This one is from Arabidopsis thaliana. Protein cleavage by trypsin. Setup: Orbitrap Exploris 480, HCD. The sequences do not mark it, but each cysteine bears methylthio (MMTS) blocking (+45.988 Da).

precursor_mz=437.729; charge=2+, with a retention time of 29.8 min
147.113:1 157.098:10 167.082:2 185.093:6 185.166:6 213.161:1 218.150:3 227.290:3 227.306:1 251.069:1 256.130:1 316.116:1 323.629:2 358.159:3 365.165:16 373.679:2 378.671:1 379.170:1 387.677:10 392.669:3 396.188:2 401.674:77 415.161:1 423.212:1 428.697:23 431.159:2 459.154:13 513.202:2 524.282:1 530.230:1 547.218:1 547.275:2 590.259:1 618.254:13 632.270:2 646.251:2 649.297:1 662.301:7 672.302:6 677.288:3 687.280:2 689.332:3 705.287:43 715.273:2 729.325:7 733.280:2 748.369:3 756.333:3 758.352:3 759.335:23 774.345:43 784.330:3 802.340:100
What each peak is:
* 147.11 = y1+
* 185.17 = a2+
* 213.16 = b2+
* 218.15 = y2+
* 547.28 = y5+
* 662.30 = y6+
* 758.35 = y7-NH3+
Sequence: VLDEAEAK
Estimated confidence: 90%
Bonds covered: 4 of 7 | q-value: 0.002 | Order not fixed by the main ion series: V1-L2, E4-E6